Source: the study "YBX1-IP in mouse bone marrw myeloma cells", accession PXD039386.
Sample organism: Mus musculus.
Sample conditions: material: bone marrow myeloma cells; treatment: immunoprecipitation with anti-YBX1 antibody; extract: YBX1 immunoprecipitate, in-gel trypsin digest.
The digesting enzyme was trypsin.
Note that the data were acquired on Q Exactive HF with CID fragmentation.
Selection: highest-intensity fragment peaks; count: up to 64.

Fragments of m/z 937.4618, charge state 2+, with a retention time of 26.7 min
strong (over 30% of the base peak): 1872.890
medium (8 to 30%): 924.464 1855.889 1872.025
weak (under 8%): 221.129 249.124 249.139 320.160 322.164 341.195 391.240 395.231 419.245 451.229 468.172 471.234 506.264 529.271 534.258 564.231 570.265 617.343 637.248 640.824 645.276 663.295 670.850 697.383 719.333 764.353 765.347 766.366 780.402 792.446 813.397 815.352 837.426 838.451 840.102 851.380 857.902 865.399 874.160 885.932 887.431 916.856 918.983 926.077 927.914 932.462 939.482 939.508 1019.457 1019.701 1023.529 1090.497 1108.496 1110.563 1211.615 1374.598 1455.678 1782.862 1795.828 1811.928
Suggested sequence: TFAVDETSVSGYIYH(+57.02)K, likely
What each peak is: 924.46 -> y7, 320.16 -> b3, 813.40 -> y14++, 837.43 -> y6, 1211.62 -> y10, 1455.68 -> y12, 617.34 -> y4, 249.12 -> b2, 663.30 -> b6, 1110.56 -> y9, 780.40 -> y5, 534.26 -> b5, 506.26 -> a5, 341.20 -> y2, 851.38 -> b8, 1023.53 -> y8, 471.23 -> int. IYH(+57.02), 221.13 -> a2, 764.35 -> b7, 719.33 -> y12-H2O++